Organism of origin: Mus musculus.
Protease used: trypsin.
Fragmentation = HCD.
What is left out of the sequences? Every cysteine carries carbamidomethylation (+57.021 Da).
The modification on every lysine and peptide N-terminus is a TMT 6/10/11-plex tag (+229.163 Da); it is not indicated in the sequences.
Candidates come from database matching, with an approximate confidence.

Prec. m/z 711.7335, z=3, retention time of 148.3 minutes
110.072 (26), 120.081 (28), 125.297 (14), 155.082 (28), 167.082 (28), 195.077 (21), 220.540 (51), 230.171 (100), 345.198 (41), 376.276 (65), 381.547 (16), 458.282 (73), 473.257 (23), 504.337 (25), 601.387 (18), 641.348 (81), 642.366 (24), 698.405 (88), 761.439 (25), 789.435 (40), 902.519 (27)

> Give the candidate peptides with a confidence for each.
- DLPSFLVPGLPS[Phospho]PQK, probability 99%

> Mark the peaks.
y1 = 376.276 | y2 = 504.337 | y3 = 601.387 | b1 = 345.198 | b2 = 458.282 | b4 = 642.366 | b5 = 789.435 | b6 = 902.519 | a5 = 761.439 | int PG = 155.082 | immonium F = 120.081 | intact tag = 230.171

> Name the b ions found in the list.
b1, b2, b4, b5 and b6.

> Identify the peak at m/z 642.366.
Peak at m/z 642.366, assigned b4: the first 4 residues (DLPS), charge 1+.

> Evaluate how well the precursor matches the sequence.
The calculated m/z equals 711.7302; accordingly, the error equals +4.6 ppm.